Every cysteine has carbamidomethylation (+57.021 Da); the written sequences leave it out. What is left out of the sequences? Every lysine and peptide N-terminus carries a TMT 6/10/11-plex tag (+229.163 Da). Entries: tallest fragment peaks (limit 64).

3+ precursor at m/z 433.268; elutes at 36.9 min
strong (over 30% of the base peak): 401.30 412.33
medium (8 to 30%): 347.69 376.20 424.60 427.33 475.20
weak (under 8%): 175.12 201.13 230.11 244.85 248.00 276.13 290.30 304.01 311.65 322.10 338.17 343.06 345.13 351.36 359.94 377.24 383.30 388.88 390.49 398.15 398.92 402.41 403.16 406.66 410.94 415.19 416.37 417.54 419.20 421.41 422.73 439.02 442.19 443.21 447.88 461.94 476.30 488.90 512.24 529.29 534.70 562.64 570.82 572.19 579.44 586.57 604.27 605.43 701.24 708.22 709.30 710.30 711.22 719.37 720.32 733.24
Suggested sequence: IVHDEVK (firm)
Molecular formula: C53[13C]8H102N12[15N]2O16 | Calculated monoisotopic mass: 1296.7807 Da | Matched intensity: 34% | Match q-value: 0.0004 | Source protein: Proteasome subunit alpha type-3 (Psma3, O70435) | Protein positions: 200-206 | Neutral mass: 1296.782 Da | Peptide ends: one end was not made by the enzyme
Interpreted peaks: {"343.06": "b1+", "347.69": "b4++", "376.20": "y1+", "377.24": "y1+ M+1", "412.33": "b5++", "427.33": "parent-H2O+++", "442.19": "b2+", "443.21": "b2+ M+1", "475.20": "y2+", "476.30": "y2+ M+1", "604.27": "y3+", "605.43": "y3+ M+1", "719.37": "y4+", "720.32": "y4+ M+1"}

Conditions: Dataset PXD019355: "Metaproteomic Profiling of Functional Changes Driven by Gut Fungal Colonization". Sample from Mus musculus. The sample: material: jejunal tissue. Enzyme used for proteolysis: trypsin. Instrument = Orbitrap Fusion Lumos; fragmentation = CID. Fragment masses are of low resolution, good to about 0.5 m/z.